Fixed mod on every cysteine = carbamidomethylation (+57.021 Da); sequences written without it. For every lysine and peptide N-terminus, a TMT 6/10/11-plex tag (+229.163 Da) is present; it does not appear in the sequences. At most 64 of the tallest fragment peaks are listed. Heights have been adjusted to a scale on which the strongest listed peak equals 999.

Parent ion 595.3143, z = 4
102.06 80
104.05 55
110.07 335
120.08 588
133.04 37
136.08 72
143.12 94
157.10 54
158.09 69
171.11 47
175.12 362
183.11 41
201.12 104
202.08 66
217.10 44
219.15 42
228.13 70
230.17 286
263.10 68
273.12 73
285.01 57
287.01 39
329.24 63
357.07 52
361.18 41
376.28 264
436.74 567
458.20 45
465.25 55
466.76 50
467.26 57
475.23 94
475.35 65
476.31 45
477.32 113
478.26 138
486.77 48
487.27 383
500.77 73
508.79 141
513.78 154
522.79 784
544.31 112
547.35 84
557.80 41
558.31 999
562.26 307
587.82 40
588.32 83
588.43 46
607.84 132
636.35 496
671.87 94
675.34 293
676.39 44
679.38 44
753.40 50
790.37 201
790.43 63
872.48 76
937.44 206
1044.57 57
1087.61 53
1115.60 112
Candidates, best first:
1. RGTGGVDTAAVGAVFDISNADR, high, 99%
Mods: only the fixed ones; Calculated mass: 2377.2189 Da; Backbone bonds with an ion: 14 of 21; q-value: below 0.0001; Protein: Creatine kinase M-type (Ckm, P07310); Taxon: Mus musculus; Observed mass: 2377.228 Da
Annotated peaks: y1 175.12 | y3 361.18 | y4 475.23 | y5 562.26 | y6 675.34 | y7 790.37 | y8 937.44 | b7 872.48 | b7++ 436.74 | b8++ 487.27 | b9 1044.57 | b9++ 522.79 | b10 1115.60 | b10++ 558.31 | b11++ 607.84 | b12++ 636.35 | b13++ 671.87 | y1-NH3 158.09 | y2-NH3 273.12 | y4-NH3 458.20 | b8-H2O++ 478.26 | b9-H2O++ 513.78 | a10 1087.61 | internal AV-CO 143.12 | internal GV 157.10 | internal AV 171.11 | internal IS-H2O 183.11 | internal IS 201.12 | internal SN 202.08 | internal AVG 228.13 | internal FD 263.10 | imm. F 120.08 | tag ion 230.17

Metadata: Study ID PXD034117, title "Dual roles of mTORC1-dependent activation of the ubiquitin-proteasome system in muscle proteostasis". Sample origin: Mus musculus. Sample details: material: skeletal muscle. Protein digestion was performed with trypsin. The experiment used Q Exactive HF as its mass spectrometer.